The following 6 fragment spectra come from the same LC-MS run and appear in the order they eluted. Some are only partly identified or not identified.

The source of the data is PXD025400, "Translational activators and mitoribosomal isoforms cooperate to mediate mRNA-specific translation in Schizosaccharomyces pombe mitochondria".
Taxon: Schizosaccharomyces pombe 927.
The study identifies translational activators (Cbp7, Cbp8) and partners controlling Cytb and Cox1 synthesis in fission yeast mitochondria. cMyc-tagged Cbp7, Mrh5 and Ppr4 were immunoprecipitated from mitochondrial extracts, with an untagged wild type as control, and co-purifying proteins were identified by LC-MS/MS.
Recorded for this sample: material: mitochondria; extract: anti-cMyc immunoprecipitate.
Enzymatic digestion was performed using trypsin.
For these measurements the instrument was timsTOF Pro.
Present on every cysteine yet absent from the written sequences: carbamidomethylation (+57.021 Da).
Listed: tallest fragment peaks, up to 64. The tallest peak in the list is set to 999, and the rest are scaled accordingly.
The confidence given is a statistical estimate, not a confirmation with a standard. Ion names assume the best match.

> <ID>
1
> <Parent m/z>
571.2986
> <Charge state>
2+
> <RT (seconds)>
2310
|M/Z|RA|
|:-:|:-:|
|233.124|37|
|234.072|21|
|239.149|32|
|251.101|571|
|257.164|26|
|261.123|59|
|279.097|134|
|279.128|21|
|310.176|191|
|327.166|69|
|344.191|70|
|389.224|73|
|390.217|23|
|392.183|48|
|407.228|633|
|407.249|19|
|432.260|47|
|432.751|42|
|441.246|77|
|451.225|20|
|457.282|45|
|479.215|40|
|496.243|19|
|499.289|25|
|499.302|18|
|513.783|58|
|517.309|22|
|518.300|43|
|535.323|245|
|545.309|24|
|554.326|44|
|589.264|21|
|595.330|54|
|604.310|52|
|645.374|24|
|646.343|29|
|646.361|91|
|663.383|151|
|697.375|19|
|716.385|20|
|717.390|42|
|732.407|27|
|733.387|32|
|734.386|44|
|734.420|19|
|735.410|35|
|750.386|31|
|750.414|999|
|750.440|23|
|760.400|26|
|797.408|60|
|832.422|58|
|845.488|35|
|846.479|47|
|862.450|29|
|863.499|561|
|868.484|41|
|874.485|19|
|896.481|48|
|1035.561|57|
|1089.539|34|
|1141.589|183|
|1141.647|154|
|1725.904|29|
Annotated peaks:
* 251.10 = a2
* 261.12 = PY internal
* 279.10 = b2
* 310.18 = y2
* 344.19 = SQK internal
* 392.18 = b3
* 407.23 = y3
* 432.26 = y7++
* 441.25 = SQKP internal
* 479.22 = b4
* 513.78 = y8++
* 518.30 = y4-NH3
* 535.32 = y4
* 589.26 = b5-H2O
* 646.36 = y5-NH3
* 663.38 = y5
* 732.41 = y6-H2O
* 733.39 = y6-NH3
* 750.41 = y6
* 832.42 = b7
* 845.49 = y7-H2O
* 846.48 = y7-NH3
* 863.50 = y7
* 1141.59 = prec
Candidates, best first:
1) DYLSQKPYK (confident, 99%)
Calculated monoisotopic mass: 1140.5815 Da
Explained intensity: 75%
Backbone bonds with an ion: 7 of 8

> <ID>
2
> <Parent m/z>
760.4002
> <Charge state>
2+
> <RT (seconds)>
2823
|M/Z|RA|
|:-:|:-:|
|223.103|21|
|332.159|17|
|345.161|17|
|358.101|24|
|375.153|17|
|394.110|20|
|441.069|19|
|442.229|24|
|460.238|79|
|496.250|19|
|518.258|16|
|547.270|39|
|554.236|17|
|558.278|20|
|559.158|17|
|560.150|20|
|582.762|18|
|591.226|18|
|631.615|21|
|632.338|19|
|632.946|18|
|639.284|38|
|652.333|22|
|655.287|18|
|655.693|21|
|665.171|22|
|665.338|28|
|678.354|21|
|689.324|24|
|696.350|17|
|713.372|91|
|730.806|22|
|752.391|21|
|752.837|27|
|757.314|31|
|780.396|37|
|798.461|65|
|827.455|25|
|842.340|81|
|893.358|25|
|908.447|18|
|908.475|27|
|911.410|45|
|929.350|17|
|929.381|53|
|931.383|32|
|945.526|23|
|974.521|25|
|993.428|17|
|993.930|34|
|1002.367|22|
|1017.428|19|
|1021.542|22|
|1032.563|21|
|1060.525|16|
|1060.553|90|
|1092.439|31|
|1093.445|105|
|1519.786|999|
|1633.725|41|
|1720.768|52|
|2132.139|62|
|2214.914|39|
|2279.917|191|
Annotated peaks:
* 442.23 = y4-H2O
* 460.24 = y4
* 547.27 = y5
* 696.35 = b8-NH3
* 713.37 = b8
* 1032.56 = a11
* 1060.55 = b11
* 1519.79 = prec
Candidates, best first:
1) GRGQISGGIFSPSEK (possible, 60%)

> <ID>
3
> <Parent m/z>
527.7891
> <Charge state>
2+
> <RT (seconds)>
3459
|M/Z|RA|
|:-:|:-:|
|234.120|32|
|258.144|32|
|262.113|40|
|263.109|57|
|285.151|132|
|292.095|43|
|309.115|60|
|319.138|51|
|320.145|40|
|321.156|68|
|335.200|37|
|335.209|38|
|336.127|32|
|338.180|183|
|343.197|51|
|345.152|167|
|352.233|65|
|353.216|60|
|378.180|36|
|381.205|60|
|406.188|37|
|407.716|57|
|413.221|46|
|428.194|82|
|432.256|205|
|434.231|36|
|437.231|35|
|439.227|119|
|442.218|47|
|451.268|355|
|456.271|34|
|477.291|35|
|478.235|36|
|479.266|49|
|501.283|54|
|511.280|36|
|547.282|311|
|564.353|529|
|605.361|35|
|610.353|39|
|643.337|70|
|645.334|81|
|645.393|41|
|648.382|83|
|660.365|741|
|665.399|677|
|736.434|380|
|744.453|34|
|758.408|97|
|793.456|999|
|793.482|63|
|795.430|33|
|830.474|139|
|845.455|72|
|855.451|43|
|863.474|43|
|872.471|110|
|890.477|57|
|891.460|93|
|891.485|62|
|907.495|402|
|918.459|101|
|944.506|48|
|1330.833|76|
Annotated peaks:
* 234.12 = a2
* 262.11 = b2
* 319.14 = b3
* 321.16 = y2-NH3
* 338.18 = y2
* 343.20 = GATI internal
* 451.27 = y3
* 564.35 = y4
* 648.38 = y5-NH3
* 665.40 = y5
* 736.43 = y6
* 793.46 = y7
* 890.48 = y8-NH3
* 891.49 = y8-NH3 M+1
* 907.50 = y8
Candidates, best first:
1) FNGATIIYR (confident, 99%)
Calculated monoisotopic mass: 1053.5607 Da
Explained intensity: 50%
Backbone bonds with an ion: 7 of 8

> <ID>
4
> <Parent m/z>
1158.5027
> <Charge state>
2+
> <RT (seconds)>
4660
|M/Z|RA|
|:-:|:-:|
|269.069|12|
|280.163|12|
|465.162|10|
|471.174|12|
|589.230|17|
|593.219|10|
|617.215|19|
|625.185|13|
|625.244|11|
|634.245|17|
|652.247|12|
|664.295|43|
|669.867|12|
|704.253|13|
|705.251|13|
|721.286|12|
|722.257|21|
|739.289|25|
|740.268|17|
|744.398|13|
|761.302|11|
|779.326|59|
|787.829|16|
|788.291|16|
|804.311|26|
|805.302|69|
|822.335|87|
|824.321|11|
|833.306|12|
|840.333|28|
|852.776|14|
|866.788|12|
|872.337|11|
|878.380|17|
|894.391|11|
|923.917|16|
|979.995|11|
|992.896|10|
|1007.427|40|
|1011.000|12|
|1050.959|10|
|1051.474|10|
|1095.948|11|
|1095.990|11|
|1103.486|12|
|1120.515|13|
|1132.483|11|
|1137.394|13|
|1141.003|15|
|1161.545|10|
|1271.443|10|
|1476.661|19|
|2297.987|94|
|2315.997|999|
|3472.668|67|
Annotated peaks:
* 471.17 = b5-H2O
* 634.25 = b6-H2O
* 652.25 = b6
* 664.30 = y5
* 721.29 = b7-H2O
* 722.26 = b7-NH3
* 739.29 = b7
* 761.30 = y6-H2O
* 779.33 = y6
* 822.34 = b8-H2O
* 840.33 = b8
* 878.38 = y7
* 1007.43 = y8
* 1050.96 = y18++
* 1103.49 = y9-NH3
* 1120.52 = y9
* 1476.66 = y12
* 2316.00 = prec
Candidates, best first:
1) QSADSYSTPVCIEVDSEDWK (probable, 90%)
Calculated monoisotopic mass: 2314.9900 Da
Explained intensity: 68%
Backbone bonds with an ion: 9 of 19

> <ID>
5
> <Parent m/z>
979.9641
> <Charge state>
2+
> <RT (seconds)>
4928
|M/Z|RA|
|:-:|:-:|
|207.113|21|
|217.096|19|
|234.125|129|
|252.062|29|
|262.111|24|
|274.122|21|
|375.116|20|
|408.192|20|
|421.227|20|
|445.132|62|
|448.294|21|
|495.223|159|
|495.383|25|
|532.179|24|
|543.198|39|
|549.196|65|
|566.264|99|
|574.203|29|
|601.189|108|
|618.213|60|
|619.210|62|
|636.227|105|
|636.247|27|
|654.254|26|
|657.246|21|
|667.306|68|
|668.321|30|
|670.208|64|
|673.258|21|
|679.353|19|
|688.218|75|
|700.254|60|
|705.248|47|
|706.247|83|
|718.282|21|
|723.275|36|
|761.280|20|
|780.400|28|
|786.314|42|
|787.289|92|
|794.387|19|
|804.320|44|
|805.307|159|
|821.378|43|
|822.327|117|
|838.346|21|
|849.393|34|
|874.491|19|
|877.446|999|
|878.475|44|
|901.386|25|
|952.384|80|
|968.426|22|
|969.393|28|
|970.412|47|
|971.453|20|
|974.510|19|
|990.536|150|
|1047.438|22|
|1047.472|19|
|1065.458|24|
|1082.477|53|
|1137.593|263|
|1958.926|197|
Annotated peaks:
* 234.13 = a2
* 375.12 = DGDS internal
* 408.19 = y3
* 495.22 = y4
* 549.20 = b5
* 566.26 = y5
* 618.21 = b6-H2O
* 619.21 = b6-NH3
* 636.23 = b6
* 667.31 = y6
* 705.25 = b7-H2O
* 780.40 = y7
* 804.32 = b8-H2O
* 805.31 = b8-NH3
* 822.33 = b8
* 849.39 = y16++
* 877.45 = y8
* 952.38 = b9-NH3
* 969.39 = b9
* 971.45 = prec-NH3++
* 990.54 = y9
* 1065.46 = b10-NH3
* 1082.48 = b10
* 1137.59 = y10
* 1958.93 = prec
Candidates, best first:
1) NFDGDSSVFIPLTASTCK (confident, 99%)
Calculated monoisotopic mass: 1957.9091 Da
Explained intensity: 69%
Backbone bonds with an ion: 11 of 17

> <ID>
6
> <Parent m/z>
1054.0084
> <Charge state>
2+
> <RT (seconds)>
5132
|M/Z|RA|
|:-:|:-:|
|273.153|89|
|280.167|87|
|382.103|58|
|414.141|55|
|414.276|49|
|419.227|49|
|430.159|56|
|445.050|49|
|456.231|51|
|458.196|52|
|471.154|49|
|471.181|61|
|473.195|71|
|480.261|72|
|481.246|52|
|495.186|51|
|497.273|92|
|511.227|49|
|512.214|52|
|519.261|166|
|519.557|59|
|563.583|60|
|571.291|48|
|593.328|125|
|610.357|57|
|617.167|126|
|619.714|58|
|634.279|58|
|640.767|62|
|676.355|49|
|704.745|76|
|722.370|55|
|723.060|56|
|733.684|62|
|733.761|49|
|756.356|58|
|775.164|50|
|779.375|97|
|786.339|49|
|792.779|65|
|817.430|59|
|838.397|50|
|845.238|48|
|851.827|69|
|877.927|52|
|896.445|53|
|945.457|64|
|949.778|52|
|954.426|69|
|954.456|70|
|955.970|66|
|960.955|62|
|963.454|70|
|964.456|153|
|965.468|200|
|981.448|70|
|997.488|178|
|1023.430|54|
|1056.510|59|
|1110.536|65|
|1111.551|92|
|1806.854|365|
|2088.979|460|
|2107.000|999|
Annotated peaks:
* 273.15 = a3
* 497.27 = b5
* 519.26 = y4
* 593.33 = b6-NH3
* 610.36 = b6
* 722.37 = b7-NH3
* 779.38 = y6
* 945.46 = y8-H2O
* 954.46 = y16++
* 963.45 = y8
* 981.45 = y17-NH3++
* 997.49 = b9
* 1110.54 = y9
* 1806.85 = y15
* 2107.00 = prec
Candidates, best first:
1) QATPVLEEEFPSPYWGEK (probable, 90%)
Calculated monoisotopic mass: 2105.9946 Da
Explained intensity: 42%
Backbone bonds with an ion: 8 of 17